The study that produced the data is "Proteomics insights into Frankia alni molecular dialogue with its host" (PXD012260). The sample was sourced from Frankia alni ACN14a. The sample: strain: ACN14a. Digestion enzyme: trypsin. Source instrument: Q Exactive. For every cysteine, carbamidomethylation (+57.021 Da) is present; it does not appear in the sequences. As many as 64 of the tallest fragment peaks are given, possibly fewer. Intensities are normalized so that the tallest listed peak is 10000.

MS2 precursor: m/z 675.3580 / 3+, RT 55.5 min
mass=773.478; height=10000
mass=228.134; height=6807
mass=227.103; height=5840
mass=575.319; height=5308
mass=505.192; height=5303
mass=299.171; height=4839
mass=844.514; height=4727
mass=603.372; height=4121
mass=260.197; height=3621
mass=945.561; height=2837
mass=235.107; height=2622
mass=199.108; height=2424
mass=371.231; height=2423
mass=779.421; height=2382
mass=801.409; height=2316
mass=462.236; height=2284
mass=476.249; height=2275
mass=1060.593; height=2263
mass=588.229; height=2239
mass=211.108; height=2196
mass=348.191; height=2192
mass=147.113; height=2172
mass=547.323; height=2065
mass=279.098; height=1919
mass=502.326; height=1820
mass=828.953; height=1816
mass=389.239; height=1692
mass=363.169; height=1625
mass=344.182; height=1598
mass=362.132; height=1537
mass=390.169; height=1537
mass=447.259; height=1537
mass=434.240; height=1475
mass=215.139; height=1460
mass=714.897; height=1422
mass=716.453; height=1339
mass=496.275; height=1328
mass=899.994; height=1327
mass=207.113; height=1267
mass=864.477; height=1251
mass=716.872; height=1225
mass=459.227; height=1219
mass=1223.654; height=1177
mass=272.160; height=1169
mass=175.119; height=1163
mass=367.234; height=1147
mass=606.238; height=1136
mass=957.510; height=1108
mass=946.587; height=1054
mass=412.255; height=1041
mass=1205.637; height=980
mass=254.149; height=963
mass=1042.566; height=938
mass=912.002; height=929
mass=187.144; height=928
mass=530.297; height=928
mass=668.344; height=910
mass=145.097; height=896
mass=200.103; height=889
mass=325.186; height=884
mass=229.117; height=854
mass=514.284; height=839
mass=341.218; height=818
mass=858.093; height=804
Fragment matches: 147.113 [y1]; 187.144 [LT-CO internal]; 199.108 [PE-CO internal]; 200.103 [QA internal]; 207.113 [AY-CO internal]; 211.108 [b2-NH3]; 215.139 [LT internal]; 227.103 [PE internal]; 228.134 [b2]; 235.107 [AY internal]; 254.149 [GLT-H2O internal]; 260.197 [y2]; 272.160 [GLT internal]; 279.098 [YD internal]; 299.171 [b3]; 344.182 [TIE internal]; 348.191 [AYL internal]; 363.169 [QAY internal]; 371.231 [y3-H2O]; 389.239 [y3]; 390.169 [PEY internal]; 434.240 [a4]; 462.236 [b4]; 476.249 [QAYL internal]; 502.326 [y4]; 505.192 [PEYD internal]; 547.323 [a5]; 575.319 [b5]; 603.372 [y5]; 606.238 [PEYDT internal]; 668.344 [y12-NH3^2]; 716.453 [y6]; 716.872 [y13-NH3^2]; 773.478 [y7]; 801.409 [b7]; 844.514 [y8]; 945.561 [y9]; 1060.593 [y10]; 1205.637 [y11-H2O]; 1223.654 [y11]
Match: VQAYLPEYDTAGLTIEIK (high)
Backbone bonds with an ion: 15 of 17; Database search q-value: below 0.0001; From protein: Isocitrate dehydrogenase [NADP] (icd, Q0RKL6); Residues: 500-517; Organism: Frankia alni; Neutral mass: 2023.052 Da